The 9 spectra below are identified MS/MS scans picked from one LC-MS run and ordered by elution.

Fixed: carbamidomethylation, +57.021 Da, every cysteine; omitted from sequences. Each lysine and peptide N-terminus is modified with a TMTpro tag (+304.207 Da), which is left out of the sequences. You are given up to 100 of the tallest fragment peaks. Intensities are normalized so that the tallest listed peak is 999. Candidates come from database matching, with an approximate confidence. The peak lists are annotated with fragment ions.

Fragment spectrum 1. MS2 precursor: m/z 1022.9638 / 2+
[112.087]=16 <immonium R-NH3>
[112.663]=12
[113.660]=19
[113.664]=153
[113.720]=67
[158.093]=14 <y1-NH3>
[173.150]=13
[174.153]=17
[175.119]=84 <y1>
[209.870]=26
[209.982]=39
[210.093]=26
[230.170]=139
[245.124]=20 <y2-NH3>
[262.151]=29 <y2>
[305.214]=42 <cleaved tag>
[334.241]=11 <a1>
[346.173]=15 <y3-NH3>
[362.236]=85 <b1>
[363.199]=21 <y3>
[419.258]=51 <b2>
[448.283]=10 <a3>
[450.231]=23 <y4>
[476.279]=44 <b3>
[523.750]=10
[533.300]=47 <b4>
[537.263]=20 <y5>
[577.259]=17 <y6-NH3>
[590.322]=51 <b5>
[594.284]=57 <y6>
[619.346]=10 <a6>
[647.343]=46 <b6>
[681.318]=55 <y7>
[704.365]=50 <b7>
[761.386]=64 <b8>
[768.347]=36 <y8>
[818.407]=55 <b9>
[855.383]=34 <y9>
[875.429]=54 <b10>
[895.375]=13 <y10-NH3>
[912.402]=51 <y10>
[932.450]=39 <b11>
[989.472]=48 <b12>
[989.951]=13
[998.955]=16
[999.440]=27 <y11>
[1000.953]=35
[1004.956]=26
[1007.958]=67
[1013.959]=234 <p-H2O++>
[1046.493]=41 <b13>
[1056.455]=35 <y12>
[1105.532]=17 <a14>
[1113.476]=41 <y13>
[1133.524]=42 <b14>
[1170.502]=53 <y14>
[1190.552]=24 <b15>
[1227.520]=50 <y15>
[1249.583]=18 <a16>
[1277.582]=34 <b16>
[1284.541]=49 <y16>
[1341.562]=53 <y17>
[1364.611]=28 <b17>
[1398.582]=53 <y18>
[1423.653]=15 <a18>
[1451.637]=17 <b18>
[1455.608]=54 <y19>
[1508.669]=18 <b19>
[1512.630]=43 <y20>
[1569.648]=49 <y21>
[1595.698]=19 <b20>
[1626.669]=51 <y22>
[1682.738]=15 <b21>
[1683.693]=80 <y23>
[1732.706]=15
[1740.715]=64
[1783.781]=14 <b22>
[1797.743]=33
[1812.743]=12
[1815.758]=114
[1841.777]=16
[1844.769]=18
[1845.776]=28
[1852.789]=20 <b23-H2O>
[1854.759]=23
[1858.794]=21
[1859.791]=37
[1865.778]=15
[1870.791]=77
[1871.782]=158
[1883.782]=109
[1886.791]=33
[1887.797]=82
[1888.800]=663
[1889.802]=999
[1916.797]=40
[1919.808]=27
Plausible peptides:
1. GGGGGGGGGGGGGSGSSSGSSTSR	confident, 99%
Calculated monoisotopic mass: 2043.9127 Da
Precursor error: +0.2 ppm
Observed mass: 2043.913 Da

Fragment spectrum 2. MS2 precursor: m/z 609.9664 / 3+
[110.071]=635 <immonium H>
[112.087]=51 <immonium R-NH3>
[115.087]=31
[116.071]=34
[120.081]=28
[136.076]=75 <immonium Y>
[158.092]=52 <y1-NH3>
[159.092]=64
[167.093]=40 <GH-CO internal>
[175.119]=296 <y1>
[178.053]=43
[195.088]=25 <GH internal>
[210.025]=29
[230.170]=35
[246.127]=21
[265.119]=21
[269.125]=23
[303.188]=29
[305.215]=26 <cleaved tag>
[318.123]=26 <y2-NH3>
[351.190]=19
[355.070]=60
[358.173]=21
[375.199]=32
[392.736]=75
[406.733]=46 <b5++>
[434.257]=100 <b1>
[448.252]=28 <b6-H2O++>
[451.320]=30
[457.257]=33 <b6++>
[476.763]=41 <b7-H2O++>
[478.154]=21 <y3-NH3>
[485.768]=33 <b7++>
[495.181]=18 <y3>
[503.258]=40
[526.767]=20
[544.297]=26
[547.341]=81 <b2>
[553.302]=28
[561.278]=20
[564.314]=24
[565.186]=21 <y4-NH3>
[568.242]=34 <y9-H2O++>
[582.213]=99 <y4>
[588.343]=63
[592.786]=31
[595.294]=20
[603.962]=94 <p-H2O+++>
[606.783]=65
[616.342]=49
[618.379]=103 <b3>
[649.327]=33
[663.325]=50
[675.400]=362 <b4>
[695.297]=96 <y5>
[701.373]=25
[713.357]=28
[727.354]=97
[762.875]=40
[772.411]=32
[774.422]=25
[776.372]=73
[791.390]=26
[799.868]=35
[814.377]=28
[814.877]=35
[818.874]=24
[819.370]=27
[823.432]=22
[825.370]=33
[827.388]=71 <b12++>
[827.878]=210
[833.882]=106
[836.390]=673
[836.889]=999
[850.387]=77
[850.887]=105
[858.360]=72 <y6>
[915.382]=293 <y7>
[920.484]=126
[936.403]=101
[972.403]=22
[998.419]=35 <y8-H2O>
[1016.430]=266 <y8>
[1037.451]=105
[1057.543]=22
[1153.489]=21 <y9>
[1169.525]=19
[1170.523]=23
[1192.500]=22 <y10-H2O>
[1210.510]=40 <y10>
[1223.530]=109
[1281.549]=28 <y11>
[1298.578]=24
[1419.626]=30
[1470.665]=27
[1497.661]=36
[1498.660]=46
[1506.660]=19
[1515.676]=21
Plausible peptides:
1. ELAGHTGYLSCCR	confident, 99%
Calculated monoisotopic mass: 1826.8728 Da
Precursor error: +2.5 ppm
Observed mass: 1826.877 Da

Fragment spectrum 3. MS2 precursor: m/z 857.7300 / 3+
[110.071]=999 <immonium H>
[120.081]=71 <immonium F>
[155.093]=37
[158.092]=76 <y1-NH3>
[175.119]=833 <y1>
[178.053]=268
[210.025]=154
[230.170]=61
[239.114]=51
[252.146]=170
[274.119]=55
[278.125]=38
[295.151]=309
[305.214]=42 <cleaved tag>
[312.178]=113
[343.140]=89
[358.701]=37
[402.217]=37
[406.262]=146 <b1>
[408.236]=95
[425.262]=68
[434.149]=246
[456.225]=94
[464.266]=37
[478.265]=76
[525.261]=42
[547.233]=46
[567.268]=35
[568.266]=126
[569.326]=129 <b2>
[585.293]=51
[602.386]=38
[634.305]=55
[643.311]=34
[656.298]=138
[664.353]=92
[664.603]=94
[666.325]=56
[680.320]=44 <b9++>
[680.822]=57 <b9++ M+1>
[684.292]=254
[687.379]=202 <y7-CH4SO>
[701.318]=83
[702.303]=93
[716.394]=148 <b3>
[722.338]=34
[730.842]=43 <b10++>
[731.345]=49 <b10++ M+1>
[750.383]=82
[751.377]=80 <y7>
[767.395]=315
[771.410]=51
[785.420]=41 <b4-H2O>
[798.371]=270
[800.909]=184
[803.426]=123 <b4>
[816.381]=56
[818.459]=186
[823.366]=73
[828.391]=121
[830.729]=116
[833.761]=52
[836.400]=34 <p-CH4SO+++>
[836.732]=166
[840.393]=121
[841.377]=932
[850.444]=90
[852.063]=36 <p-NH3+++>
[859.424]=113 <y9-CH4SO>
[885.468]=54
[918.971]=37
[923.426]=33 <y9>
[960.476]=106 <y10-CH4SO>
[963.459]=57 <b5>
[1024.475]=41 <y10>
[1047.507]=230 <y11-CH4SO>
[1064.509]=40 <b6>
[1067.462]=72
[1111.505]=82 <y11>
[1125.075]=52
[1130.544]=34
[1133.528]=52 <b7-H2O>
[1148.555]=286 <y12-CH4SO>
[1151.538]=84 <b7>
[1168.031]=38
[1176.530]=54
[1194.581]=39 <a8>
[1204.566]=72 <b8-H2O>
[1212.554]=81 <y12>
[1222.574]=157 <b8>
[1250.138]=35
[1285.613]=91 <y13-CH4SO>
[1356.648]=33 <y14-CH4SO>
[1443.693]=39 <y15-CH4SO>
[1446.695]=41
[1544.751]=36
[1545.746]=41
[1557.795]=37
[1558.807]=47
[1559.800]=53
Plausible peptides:
1. TYFSCTSAHTSTGDGTAM[+15.9949]VTR	confident, 99%
Calculated monoisotopic mass: 2570.1702 Da
Precursor error: -0.8 ppm
Observed mass: 2570.168 Da

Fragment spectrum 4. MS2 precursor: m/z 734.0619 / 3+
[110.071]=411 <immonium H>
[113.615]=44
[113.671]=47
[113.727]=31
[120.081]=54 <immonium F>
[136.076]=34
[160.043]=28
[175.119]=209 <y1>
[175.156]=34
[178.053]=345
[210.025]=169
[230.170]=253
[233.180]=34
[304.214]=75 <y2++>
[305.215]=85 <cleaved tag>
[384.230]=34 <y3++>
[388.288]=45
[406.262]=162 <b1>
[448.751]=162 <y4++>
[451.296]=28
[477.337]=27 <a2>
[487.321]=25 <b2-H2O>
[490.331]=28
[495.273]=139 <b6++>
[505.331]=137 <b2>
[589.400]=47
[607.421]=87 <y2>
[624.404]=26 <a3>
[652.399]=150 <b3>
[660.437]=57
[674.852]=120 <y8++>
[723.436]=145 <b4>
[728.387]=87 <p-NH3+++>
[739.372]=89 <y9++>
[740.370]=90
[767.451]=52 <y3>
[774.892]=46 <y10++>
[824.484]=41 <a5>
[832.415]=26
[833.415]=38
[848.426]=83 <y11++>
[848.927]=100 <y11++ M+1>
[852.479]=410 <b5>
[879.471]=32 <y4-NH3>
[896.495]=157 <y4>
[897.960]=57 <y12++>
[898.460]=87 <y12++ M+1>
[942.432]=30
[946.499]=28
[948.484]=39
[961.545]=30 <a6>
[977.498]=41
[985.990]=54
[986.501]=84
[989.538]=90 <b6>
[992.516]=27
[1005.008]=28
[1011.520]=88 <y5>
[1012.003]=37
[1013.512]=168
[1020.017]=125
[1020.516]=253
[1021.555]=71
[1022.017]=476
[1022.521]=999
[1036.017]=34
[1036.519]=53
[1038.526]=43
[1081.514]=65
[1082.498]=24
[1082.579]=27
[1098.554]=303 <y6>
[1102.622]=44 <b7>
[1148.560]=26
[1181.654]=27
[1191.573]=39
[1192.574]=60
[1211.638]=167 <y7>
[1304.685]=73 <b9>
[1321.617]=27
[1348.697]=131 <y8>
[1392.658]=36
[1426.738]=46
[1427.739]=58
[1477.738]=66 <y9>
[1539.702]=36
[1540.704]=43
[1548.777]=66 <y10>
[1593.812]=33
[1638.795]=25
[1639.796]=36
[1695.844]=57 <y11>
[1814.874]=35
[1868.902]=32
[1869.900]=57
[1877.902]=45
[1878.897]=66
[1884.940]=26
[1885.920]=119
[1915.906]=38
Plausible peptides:
1. TVFAEHISDECKR	confident, 99%
Calculated monoisotopic mass: 2199.1603 Da
Precursor error: +1.6 ppm
Observed mass: 2199.164 Da

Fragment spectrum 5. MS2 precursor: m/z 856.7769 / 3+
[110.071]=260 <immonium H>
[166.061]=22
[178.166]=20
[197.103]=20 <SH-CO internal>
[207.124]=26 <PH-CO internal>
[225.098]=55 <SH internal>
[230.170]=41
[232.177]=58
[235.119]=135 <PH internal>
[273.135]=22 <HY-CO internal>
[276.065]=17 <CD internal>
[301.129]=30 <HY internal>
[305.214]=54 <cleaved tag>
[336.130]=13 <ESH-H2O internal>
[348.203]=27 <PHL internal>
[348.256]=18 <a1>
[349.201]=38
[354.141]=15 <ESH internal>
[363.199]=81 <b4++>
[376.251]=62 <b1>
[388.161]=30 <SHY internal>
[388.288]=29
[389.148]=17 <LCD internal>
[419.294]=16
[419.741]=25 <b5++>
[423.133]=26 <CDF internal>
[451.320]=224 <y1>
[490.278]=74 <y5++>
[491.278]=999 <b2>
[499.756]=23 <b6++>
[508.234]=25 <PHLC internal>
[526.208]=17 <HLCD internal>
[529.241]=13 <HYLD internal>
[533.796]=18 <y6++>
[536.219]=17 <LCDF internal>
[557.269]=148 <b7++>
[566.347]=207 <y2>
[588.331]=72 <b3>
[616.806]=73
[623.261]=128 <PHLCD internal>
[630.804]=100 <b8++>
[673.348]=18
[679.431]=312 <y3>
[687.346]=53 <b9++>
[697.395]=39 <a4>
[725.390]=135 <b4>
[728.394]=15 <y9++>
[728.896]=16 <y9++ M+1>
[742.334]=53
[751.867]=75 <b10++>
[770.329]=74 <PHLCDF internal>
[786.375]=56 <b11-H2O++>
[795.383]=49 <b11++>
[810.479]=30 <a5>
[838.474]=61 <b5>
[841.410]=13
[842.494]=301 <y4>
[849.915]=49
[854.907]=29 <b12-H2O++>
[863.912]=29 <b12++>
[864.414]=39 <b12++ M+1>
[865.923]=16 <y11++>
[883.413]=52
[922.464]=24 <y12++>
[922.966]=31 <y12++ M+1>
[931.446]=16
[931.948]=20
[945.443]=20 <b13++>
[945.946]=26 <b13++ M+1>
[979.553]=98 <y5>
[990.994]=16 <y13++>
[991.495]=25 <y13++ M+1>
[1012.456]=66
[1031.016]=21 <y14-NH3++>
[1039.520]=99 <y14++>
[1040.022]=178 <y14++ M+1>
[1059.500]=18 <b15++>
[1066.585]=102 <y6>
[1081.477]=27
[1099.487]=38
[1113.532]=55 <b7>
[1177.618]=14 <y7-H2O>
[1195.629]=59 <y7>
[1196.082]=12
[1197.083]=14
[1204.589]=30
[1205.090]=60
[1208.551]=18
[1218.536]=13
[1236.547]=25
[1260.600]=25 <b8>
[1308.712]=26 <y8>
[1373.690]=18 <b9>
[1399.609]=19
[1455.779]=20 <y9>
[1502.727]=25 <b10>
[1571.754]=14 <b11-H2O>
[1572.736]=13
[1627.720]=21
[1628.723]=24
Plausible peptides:
1. ADPHLCDFLESHYLDK	confident, 99%
Calculated monoisotopic mass: 2567.2976 Da
Precursor error: +4.4 ppm
Observed mass: 2567.309 Da

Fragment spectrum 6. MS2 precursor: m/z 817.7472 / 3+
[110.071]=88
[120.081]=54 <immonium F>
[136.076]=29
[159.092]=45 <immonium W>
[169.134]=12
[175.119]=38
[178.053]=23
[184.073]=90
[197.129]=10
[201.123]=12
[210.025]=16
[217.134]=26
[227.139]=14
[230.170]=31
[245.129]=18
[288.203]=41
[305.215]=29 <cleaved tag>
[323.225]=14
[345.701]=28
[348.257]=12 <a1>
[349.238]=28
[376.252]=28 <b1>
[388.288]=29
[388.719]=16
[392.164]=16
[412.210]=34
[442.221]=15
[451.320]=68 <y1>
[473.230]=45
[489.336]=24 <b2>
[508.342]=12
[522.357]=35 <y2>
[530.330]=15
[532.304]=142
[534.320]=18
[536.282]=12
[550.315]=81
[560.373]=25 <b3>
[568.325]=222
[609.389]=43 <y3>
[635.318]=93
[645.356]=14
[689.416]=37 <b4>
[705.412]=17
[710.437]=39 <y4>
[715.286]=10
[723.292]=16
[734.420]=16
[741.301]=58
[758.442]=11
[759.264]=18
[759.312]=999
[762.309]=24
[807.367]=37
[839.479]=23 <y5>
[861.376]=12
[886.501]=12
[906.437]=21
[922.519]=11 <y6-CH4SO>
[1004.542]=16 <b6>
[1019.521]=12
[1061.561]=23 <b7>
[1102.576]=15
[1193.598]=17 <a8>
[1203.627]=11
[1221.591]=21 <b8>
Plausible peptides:
1. ALAEEWGCPFM[+15.9949]ETSAK	confident, 99%
Calculated monoisotopic mass: 2450.2107 Da
Precursor error: +3.7 ppm
Observed mass: 2450.220 Da

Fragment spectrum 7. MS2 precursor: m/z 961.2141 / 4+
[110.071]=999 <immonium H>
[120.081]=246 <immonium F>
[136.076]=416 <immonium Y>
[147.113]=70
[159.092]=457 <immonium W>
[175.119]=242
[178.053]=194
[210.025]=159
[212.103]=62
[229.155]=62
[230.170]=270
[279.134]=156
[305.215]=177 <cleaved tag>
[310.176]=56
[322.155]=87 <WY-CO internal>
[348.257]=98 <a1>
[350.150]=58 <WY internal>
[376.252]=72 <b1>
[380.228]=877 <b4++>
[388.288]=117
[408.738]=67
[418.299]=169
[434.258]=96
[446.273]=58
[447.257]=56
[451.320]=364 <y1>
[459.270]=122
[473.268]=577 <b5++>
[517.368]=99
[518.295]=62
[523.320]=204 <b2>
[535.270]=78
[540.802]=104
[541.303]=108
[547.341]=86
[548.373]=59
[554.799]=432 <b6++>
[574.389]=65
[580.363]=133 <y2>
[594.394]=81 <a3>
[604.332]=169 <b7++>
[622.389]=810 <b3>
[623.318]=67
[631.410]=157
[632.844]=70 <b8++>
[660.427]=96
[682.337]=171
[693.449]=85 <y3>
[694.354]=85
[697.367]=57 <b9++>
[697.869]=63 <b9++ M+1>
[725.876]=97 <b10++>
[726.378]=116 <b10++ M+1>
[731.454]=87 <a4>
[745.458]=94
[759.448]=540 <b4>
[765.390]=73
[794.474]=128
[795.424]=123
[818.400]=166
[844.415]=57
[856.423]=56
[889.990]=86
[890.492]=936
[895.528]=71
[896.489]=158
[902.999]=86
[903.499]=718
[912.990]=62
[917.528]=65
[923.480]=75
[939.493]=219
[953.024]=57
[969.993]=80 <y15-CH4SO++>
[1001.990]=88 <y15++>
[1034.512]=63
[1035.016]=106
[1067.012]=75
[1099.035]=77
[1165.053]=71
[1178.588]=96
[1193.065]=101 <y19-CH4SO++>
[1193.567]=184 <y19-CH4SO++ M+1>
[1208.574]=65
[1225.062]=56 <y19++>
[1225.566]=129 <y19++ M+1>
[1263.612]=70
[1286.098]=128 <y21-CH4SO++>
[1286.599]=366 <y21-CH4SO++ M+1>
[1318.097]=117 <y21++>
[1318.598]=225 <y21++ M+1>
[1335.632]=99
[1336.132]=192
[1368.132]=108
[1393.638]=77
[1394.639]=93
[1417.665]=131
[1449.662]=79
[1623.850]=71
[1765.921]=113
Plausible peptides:
1. AFVHWYVGEGMEEGEFSEAREDM[+15.9949]AALEK	probable, 95%
Calculated monoisotopic mass: 3840.8261 Da
Precursor error: +0.3 ppm
Observed mass: 3840.827 Da

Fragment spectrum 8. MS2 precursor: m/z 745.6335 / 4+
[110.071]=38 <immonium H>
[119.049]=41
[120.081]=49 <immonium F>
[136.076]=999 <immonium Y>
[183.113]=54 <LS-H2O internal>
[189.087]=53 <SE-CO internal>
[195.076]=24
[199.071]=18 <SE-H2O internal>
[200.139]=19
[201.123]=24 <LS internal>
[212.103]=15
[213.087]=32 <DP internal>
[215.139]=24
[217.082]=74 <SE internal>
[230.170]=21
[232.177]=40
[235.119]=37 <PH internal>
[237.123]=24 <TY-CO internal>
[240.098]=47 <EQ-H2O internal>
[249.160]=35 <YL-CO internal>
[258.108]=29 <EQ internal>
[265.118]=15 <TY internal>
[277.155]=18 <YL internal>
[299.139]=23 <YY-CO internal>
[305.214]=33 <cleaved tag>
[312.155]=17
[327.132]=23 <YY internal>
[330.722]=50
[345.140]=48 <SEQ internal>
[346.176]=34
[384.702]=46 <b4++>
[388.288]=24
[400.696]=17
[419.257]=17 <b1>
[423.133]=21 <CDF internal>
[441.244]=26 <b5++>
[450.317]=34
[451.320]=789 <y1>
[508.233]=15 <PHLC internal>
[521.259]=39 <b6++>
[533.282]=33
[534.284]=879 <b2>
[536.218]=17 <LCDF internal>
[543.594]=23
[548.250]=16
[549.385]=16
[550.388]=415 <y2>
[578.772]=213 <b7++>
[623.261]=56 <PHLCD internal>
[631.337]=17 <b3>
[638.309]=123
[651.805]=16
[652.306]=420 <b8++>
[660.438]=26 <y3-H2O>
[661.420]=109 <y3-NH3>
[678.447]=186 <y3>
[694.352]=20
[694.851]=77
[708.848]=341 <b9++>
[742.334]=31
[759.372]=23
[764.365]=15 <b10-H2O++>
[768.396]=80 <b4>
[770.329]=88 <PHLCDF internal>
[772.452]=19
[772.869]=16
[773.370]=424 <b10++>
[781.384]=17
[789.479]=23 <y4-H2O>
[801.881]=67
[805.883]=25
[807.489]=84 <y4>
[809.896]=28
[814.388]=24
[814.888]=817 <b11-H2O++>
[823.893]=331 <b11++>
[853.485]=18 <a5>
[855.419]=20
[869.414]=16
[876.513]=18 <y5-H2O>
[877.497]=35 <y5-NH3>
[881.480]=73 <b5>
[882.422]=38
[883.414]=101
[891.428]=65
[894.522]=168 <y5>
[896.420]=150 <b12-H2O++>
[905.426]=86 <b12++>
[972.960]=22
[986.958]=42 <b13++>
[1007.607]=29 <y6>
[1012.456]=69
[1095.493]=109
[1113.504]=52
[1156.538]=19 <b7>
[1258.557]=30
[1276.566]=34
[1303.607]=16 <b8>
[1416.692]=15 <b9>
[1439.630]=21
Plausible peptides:
1. NDPHLCDFIETYYLSEQVK	confident, 99%
Calculated monoisotopic mass: 2978.4981 Da
Precursor error: +2.3 ppm
Observed mass: 2978.505 Da

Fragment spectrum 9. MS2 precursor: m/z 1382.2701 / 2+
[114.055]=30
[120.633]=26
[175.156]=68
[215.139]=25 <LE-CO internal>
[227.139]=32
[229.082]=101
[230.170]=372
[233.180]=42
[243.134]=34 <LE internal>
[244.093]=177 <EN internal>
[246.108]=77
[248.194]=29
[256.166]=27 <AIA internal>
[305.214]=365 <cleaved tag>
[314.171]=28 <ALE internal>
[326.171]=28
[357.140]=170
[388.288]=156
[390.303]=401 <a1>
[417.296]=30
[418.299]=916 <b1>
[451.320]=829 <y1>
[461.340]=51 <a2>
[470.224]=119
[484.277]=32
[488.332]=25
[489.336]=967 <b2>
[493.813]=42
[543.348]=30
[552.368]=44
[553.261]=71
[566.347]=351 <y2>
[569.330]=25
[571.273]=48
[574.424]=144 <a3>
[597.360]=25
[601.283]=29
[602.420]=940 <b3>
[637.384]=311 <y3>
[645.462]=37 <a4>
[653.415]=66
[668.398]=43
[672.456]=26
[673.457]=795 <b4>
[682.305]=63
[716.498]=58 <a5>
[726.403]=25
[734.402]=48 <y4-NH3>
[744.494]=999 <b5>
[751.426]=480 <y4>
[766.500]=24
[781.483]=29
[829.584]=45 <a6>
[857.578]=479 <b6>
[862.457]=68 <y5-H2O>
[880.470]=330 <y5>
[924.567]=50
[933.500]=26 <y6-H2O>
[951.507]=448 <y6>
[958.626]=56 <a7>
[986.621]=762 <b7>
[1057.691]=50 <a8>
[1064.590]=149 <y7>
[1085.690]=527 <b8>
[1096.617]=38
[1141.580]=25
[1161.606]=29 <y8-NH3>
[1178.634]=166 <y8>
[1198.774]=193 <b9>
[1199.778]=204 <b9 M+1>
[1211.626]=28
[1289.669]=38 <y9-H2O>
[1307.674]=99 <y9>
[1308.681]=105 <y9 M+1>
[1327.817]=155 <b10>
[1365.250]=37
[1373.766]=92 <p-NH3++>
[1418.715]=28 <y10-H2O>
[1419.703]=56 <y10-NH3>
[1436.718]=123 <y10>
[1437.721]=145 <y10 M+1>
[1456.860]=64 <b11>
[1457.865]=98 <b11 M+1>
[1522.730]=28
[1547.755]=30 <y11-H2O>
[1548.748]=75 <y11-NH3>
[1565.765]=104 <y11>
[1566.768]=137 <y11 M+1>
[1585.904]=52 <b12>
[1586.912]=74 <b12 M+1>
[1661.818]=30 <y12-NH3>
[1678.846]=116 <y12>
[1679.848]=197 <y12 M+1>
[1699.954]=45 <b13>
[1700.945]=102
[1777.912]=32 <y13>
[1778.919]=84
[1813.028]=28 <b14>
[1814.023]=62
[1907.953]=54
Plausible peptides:
1. IAIAALEVLEEENLAENADK	confident, 99%
Calculated monoisotopic mass: 2762.5199 Da
Precursor error: +2.1 ppm
Observed mass: 2762.526 Da

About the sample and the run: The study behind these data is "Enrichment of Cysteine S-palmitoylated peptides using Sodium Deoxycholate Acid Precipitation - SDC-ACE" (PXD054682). The study covers Acyrthosiphon pisum and Mus musculus. The study introduces SDC-ACE, an enrichment method for S-palmitoylated peptides based on their co-precipitation with sodium deoxycholate under acidic conditions. It is applied to mouse brain, to six mouse tissues compared by TMTpro labelling, and to brains of diabetic db/db mice versus wild type. The digest was prepared with trypsin. Spectra were acquired by HCD fragmentation.